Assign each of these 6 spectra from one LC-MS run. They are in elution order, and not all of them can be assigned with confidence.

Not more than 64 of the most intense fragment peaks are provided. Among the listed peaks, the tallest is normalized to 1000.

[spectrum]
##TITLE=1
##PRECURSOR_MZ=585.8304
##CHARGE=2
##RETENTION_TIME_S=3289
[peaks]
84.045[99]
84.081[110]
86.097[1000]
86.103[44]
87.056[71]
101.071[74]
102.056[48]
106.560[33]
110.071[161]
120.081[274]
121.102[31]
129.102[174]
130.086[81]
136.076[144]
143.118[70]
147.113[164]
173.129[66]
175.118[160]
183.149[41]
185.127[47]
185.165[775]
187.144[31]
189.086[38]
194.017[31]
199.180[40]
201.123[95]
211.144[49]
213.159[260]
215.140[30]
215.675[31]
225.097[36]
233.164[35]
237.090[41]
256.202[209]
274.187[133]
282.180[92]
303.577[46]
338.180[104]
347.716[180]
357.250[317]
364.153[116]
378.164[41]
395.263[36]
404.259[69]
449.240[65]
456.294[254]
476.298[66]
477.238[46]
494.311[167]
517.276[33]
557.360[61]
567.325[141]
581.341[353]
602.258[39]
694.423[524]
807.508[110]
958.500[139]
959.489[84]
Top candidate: VIC[+47.9847]ILSHPIK - 90%
Backbone bonds with an ion: 7 of 9 | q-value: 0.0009 | Neutral mass: 1169.646 Da | Residues whose order the peaks leave open: V1-I2, P8-I9
Interpreted peaks: 84.081 [imm K-17] | 86.097 [imm L/I] | 110.071 [imm H] | 129.102 [y(1)-18] | 130.086 [y(1)-17] | 147.113 [y(1)] | 173.129 [internal-LS-28] | 183.149 [internal-PI-28] | 185.165 [a(2)] | 201.123 [internal-LS] | 211.144 [internal-PI] | 213.159 [b(2)] | 225.097 [internal-SH] | 338.180 [internal-LSH] | 347.716 [y(6)^2+] | 357.250 [y(3)] | 364.153 [b(3)] | 404.259 [y(7)^2+] | 449.240 [a(4)] | 476.298 [y(4)-18] | 477.238 [b(4)] | 494.311 [y(4)] | 581.341 [y(5)] | 694.423 [y(6)] | 807.508 [y(7)] | 958.500 [y(8)]

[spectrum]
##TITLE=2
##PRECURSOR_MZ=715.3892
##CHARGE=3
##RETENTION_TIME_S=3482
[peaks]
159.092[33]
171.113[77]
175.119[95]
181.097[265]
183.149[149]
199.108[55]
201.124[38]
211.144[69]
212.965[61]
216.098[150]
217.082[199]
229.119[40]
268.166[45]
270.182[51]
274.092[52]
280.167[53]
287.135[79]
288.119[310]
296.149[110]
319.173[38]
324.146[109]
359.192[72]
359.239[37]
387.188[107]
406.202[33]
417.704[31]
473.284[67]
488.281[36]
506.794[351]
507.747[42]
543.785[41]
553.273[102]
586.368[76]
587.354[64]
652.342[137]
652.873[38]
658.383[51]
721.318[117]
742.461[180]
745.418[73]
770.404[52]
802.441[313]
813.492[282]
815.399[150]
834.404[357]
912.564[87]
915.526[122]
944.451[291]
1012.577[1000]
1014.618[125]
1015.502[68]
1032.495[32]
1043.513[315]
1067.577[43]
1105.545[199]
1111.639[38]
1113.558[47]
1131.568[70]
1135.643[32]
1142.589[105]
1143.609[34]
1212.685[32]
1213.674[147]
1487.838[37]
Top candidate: M[+15.9949]KTASADLPTVPLGSAVEAIR selected as M+1 - 99%
Backbone bonds with an ion: 13 of 20 | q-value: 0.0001 | Neutral mass: 2143.146 Da (M+1 peak) | Residues whose order the peaks leave open: M1-D7, A19-I20
Interpreted peaks: 171.113 [internal-LG] | 175.119 [y(1)] | 181.097 [internal-PT-18] | 183.149 [internal-LP-28] | 199.108 [internal-PT] | 201.124 [internal-TV] | 211.144 [internal-LP] | 216.098 [b(4)-17^2+] | 229.119 [internal-DL] | 268.166 [internal-PLG] | 359.239 [y(3)] | 387.188 [internal-SADL] | 417.704 [b(8)^2+] | 488.281 [y(4)] | 506.794 [y(10)^2+] | 507.747 [b(10)-18^2+] | 587.354 [y(5)] | 658.383 [y(6)] | 721.318 [b(7)] | 745.418 [y(7)] | 770.404 [b(8)-64] | 802.441 [y(8)] | 834.404 [b(8)] | 915.526 [y(9)] | 1012.577 [y(10)] | 1032.495 [b(10)] | 1067.577 [b(11)-64] | 1111.639 [y(11)] | 1113.558 [b(11)-18] | 1131.568 [b(11)] | 1212.685 [y(12)]

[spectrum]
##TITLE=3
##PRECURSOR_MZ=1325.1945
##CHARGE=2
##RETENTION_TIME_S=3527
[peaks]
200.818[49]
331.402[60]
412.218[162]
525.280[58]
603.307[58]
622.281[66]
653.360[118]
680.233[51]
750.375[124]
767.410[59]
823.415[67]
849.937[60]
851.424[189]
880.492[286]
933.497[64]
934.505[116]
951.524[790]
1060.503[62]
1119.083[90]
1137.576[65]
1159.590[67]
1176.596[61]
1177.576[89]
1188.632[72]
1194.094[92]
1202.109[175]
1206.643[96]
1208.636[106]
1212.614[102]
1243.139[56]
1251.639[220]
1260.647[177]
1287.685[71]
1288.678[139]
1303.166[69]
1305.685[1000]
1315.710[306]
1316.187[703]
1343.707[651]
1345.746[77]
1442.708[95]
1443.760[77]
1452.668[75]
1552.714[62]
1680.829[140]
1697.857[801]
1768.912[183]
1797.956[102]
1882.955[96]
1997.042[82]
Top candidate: KPADLQNLAPGTHPPFITFNNEVK selected as M+1 - 99%
Backbone bonds with an ion: 16 of 23 | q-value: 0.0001 | Neutral mass: 2648.374 Da (M+1 peak) | Residues whose order the peaks leave open: P2-A3, L5-Q6, P10-T12, P15-I17
Interpreted peaks: 412.218 [b(4)] | 603.307 [y(5)] | 653.360 [b(6)] | 750.375 [y(6)] | 767.410 [b(7)] | 851.424 [y(7)] | 880.492 [b(8)] | 934.505 [b(9)-17] | 951.524 [b(9)] | 1119.083 [y(20)^2+] | 1137.576 [b(21)^2+] | 1176.596 [y(21)^2+] | 1188.632 [b(12)-18] | 1202.109 [b(22)^2+] | 1206.643 [b(12)] | 1208.636 [y(10)] | 1243.139 [b(23)-17^2+] | 1251.639 [b(23)^2+] | 1260.647 [y(23)^2+] | 1287.685 [y(11)-18] | 1288.678 [y(11)-18 M+1] | 1305.685 [y(11)] | 1315.710 [a(13)] | 1316.187 [precursor-17^2+] | 1343.707 [b(13)] | 1680.829 [y(15)-17] | 1697.857 [y(15)] | 1768.912 [y(16)] | 1797.956 [b(17)]

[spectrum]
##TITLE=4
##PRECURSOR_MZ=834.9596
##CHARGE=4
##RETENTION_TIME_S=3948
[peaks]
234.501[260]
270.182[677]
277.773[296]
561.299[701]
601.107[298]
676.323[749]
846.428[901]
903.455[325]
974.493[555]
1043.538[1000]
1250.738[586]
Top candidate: GIVVGIKLDQGVAPLAGTNKETTVQGLDGLSER selected as M+1 - 60% / other - 40%
Neutral mass: 3335.809 Da (M+1 peak)
Interpreted peaks: 270.182 [b(3)] | 561.299 [y(5)] | 676.323 [y(6)] | 846.428 [y(8)] | 974.493 [y(9)] | 1043.538 [y(20)^2+] | 1250.738 [b(13)]

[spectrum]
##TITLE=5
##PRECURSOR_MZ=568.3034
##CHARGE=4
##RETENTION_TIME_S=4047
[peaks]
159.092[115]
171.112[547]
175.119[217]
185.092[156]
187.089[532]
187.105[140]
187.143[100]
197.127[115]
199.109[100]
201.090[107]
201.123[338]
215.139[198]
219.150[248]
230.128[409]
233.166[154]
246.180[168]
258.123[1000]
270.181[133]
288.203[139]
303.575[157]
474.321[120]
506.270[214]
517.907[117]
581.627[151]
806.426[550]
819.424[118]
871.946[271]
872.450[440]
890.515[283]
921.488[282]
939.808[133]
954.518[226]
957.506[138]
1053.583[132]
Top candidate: AWVAVMTEAEKVSELHLEVK selected as M+1 - 90%
Backbone bonds with an ion: 7 of 19 | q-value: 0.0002 | Neutral mass: 2269.184 Da (M+1 peak) | Residues whose order the peaks leave open: A1-W2, V3-A4, T7-K11, S13-E18, V19-K20
Interpreted peaks: 159.092 [imm W] | 171.112 [internal-VA] | 187.105 [internal-VS] | 230.128 [a(2)] | 246.180 [y(2)] | 258.123 [b(2)] | 270.181 [internal-VAV] | 581.627 [y(15)^3+] | 806.426 [y(14)^2+] | 871.946 [y(15)^2+] | 872.450 [y(15)^2+ M+1] | 921.488 [y(16)^2+] | 954.518 [y(8)] | 1053.583 [y(9)]

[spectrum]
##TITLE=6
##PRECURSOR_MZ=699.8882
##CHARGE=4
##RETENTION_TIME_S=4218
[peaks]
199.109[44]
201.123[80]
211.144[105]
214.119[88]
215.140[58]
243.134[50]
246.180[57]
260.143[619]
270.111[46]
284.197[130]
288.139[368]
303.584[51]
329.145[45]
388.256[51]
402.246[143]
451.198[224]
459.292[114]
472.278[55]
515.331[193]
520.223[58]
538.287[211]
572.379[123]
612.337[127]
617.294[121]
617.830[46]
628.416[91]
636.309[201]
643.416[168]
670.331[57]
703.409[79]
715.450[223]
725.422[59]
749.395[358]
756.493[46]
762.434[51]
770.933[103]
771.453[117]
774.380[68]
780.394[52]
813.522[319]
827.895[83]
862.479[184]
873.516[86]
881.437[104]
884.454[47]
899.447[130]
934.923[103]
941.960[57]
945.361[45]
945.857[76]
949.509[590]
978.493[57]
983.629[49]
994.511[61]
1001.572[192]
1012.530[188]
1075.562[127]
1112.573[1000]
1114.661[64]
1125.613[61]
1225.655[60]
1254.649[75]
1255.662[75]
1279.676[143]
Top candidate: EGTIKPGDTIIEPTSGNTGIGLALAAAVK selected as M+2 - 90%
Backbone bonds with an ion: 12 of 28 | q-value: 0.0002 | Neutral mass: 2795.524 Da (M+2 peak) | Residues whose order the peaks leave open: E1-T9, P13-T18, G19-I20, V28-K29
Interpreted peaks: 214.119 [internal-AAA] | 246.180 [y(2)] | 270.111 [b(3)-18] | 284.197 [internal-IGL] | 388.256 [y(4)] | 459.292 [y(5)] | 572.379 [y(6)] | 643.416 [y(7)] | 756.493 [y(8)] | 762.434 [y(17)-17^2+] | 770.933 [y(17)^2+] | 780.394 [b(8)-18] | 813.522 [y(9)] | 881.437 [b(9)-18] | 899.447 [b(9)] | 983.629 [y(11)] | 994.511 [b(10)-18] | 1012.530 [b(10)] | 1125.613 [b(11)] | 1254.649 [b(12)] | 1255.662 [b(12) M+1]

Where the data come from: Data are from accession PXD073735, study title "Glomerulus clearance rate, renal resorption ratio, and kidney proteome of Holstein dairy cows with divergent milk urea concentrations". Material from Bos taurus was analysed. Experimental condition: strain: German Holstein; material: kidney cortex and medulla; medium: total mixed ration, 15% crude protein. Enzymatic digestion was performed using trypsin. Run on Q Exactive HF.